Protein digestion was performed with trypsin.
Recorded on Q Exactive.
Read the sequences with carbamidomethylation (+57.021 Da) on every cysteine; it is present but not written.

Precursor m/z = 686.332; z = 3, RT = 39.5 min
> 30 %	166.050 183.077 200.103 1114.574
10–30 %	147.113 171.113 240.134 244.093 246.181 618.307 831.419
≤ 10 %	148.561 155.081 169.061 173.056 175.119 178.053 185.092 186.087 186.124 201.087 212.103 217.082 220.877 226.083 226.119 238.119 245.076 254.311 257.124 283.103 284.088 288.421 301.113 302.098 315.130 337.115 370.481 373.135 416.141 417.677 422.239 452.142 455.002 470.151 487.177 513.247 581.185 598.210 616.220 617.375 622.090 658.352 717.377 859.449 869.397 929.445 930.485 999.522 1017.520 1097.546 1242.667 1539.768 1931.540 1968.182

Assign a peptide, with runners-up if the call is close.
AQGDENAEKPSVNVNEEVK
P(correct): 99%
Also possible: none found

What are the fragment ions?
* 147.11 = y1
* 173.06 = GD internal
* 183.08 = b2-17
* 185.09 = PS internal
* 186.09 = QG internal
* 200.10 = b2
* 201.09 = AE internal
* 217.08 = DE-28 internal
* 226.08 = EN-18 internal
* 244.09 = EN internal
* 245.08 = DE internal
* 246.18 = y2
* 257.12 = b3
* 284.09 = GDE-18 internal
* 301.11 = QGD internal
* 302.10 = GDE internal
* 315.13 = ENA internal
* 373.14 = NEE internal
* 416.14 = GDEN internal
* 598.21 = b6-17
* 618.31 = y5
* 717.38 = y6
* 831.42 = y7
* 929.45 = y17^2+
* 930.49 = y8
* 1017.52 = y9
* 1097.55 = y10-17
* 1114.57 = y10
* 1242.67 = y11
* 1539.77 = y14-17

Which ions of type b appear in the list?
b2 and b3.

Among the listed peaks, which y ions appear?
y1, y2, y5, y6, y7, y8, y9, y10, y11 and y17.

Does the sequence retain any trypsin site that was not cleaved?
The peptide contains none.

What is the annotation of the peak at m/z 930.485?
Ion: y8. m/z: 930.485. Corresponds to the last 8 residues (VNVNEEVK), charge 1+.